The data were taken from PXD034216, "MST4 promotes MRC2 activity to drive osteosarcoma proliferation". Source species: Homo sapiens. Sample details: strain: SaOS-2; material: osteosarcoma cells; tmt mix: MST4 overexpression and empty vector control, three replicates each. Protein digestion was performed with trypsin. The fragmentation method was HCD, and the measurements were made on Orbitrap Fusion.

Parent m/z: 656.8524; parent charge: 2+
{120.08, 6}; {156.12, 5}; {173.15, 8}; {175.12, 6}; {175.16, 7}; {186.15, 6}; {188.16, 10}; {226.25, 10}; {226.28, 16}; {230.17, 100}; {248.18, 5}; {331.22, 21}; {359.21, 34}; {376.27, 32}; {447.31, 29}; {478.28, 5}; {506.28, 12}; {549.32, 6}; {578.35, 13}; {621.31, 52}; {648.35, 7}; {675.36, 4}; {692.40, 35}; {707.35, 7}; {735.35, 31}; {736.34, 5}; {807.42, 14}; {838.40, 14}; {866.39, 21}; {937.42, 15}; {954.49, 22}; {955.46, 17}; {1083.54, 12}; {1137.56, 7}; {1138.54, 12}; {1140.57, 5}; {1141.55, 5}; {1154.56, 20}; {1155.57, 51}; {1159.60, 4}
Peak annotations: [(120.08, "imm. F"), (230.17, "whole tag"), (331.22, "a1"), (359.21, "b1"), (376.27, "y1"), (447.31, "y2"), (478.28, "a2"), (506.28, "b2"), (578.35, "y3"), (621.31, "b3"), (648.35, "precursor-NH3²⁺"), (675.36, "y4-NH3"), (692.40, "y4"), (707.35, "a4"), (735.35, "b4"), (807.42, "y5"), (838.40, "a5"), (866.39, "b5"), (937.42, "b6"), (954.49, "y6")]
Suggested sequence: (tmt)-EFDNMAK(tmt)
Confidence in the match: 0.99
Not ruled out: n/a
Modified residues: a TMT 6/10/11-plex tag on the N-terminus and a TMT 6/10/11-plex tag on K7; Calculated mass: 1311.6899 Da; Cleavages seen: 6 of 6; Neutral mass: 1311.690 Da; Residues whose order the peaks leave open: none